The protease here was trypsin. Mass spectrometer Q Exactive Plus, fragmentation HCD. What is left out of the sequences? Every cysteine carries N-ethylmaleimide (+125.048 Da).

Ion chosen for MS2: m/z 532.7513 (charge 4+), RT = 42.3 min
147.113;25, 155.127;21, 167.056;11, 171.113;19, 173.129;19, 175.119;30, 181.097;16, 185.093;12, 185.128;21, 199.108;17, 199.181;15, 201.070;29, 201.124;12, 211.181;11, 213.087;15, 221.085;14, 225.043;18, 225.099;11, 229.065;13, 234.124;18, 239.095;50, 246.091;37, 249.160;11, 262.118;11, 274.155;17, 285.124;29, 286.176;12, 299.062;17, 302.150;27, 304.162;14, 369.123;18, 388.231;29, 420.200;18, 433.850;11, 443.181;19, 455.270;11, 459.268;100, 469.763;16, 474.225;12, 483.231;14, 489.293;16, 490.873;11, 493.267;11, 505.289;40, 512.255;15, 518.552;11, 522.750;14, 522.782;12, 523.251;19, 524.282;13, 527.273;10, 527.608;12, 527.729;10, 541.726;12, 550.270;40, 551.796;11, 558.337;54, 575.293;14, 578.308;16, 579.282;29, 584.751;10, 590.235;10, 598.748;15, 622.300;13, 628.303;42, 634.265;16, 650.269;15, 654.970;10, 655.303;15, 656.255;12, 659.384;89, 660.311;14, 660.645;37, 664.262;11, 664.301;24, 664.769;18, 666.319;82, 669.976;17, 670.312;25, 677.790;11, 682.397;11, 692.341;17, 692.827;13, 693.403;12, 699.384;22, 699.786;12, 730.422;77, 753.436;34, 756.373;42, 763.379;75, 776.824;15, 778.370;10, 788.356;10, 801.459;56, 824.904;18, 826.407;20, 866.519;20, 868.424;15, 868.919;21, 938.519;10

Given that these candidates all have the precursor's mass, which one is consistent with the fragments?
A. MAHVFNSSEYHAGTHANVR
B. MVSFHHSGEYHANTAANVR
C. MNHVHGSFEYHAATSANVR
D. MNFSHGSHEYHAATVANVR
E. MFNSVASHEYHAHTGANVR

(D)
Matched b and y ion counts: 4 for A, 4 for B, 6 for C, 20 for D and 8 for E.

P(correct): 0.99
Assignments:
175.119  y1
388.231  y3
459.268  y4
558.337  y5
659.384  y6
730.422  y7
801.459  y8
938.519  y9
469.763  y9^2+
756.373  y14^2+
824.904  y15^2+
550.270  y15^3+
868.424  y16^2+
579.282  y16^3+
628.303  y17^3+
666.319  y18^3+
246.091  b2
664.262  b11^2+
443.181  b11^3+
699.786  b12^2+
229.065  b2-NH3
776.824  b14-H2O^2+
664.769  b11^2+ iso1
868.919  y16^2+ iso1